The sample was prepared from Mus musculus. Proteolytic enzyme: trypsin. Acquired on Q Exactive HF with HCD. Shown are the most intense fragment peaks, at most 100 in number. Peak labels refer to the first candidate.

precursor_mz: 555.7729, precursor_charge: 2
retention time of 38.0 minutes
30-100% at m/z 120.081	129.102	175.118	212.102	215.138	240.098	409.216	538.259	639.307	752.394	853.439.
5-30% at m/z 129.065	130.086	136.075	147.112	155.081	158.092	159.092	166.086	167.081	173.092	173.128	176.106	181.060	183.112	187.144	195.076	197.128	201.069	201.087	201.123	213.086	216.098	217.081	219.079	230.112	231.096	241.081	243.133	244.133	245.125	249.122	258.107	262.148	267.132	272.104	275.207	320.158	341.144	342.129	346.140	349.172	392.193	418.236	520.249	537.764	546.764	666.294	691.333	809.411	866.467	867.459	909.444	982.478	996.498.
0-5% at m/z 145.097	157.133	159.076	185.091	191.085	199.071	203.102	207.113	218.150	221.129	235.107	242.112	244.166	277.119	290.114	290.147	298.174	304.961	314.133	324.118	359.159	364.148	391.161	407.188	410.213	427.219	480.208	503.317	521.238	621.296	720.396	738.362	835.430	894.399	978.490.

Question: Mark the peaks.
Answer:
* 175.118 = y1
* 262.148 = y2
* 409.216 = y3
* 538.259 = y4
* 639.307 = y5
* 320.158 = y5^2+
* 752.394 = y6
* 853.439 = y7
* 427.219 = y7^2+
* 982.478 = y8
* 258.107 = b2
* 359.159 = b3
* 158.092 = y1-NH3
* 245.125 = y2-NH3
* 392.193 = y3-NH3
* 520.249 = y4-H2O
* 521.238 = y4-NH3
* 621.296 = y5-H2O
* 835.430 = y7-H2O
* 240.098 = b2-H2O
* 241.081 = b2-NH3
* 341.144 = b3-H2O
* 342.129 = b3-NH3
* 230.112 = a2
* 546.764 = precursor-H2O^2+
* 187.144 = int TL-CO
* 197.128 = int TL-H2O
* 203.102 = int ET-CO
* 207.113 = int FS-CO
* 213.086 = int ET-H2O
* 215.138 = int TL
* 231.096 = int ET
* 235.107 = int FS
* 249.122 = int EF-CO
* 277.119 = int EF
* 346.140 = int EFS-H2O
* 364.148 = int EFS
* 120.081 = immonium F

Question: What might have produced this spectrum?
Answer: QETLTEFSR, probability 99%

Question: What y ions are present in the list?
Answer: y1, y2, y3, y4, y5, y6, y7 and y8.